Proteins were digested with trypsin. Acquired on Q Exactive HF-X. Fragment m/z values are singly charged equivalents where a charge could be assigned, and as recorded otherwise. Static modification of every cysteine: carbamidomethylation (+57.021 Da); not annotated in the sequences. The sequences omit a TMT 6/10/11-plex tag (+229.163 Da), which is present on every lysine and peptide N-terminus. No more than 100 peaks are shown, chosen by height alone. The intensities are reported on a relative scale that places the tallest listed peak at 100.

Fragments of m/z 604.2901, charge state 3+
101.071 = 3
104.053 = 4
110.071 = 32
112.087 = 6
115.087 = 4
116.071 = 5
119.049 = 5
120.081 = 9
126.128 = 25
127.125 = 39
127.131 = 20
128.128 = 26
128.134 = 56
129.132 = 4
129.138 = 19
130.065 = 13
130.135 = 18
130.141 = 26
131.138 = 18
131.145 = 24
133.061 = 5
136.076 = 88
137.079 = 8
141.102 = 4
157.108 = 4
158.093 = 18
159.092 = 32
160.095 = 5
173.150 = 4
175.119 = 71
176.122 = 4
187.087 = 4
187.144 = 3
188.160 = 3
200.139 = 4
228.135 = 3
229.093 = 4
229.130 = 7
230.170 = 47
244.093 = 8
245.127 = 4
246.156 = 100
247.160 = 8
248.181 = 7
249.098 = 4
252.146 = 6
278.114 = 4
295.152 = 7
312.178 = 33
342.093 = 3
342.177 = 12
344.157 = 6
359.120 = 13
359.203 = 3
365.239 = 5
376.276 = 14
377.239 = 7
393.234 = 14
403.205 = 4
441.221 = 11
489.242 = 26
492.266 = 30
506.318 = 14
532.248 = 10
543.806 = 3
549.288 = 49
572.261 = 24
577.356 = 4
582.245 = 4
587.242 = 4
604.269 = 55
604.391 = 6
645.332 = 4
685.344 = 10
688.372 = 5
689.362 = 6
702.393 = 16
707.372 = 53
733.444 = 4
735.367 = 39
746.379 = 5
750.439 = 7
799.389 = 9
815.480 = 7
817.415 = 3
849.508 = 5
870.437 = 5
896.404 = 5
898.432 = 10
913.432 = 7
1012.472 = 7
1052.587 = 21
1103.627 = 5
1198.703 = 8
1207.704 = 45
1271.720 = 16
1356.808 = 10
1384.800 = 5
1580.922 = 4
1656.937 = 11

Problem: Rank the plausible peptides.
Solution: FDGWYNNLMEHR (firm)

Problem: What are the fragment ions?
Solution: 104.053 immonium M | 110.071 immonium H | 112.087 immonium R-NH3 | 120.081 immonium F | 126.128 reporter | 127.125 reporter | 127.131 reporter | 128.128 reporter | 128.134 reporter | 129.132 reporter | 129.138 reporter | 130.135 reporter | 130.141 reporter | 131.138 reporter | 131.145 reporter | 136.076 immonium Y | 137.079 immonium Y+i | 157.108 y1-H2O | 158.093 y1-NH3 | 159.092 immonium W | 160.095 immonium W+i | 175.119 y1 | 176.122 y1+i | 200.139 internal NL-CO | 228.135 internal NL | 229.093 internal NN | 230.170 tag ion | 278.114 internal YN | 295.152 y2-NH3 | 312.178 y2 | 342.177 internal NNL | 377.239 b1 | 441.221 y3 | 492.266 b2 | 549.288 b3 | 572.261 y4 | 685.344 y5 | 707.372 a4 | 735.367 b4 | 799.389 y6 | 870.437 a5 | 896.404 y7-NH3 | 898.432 b5 | 913.432 y7 | 1012.472 b6

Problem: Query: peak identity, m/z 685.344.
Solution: Peak at m/z 685.344, assigned y5: the last 5 residues (LMEHR), charge 1+.

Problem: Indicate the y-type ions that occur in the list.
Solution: y1, y2, y3, y4, y5, y6 and y7.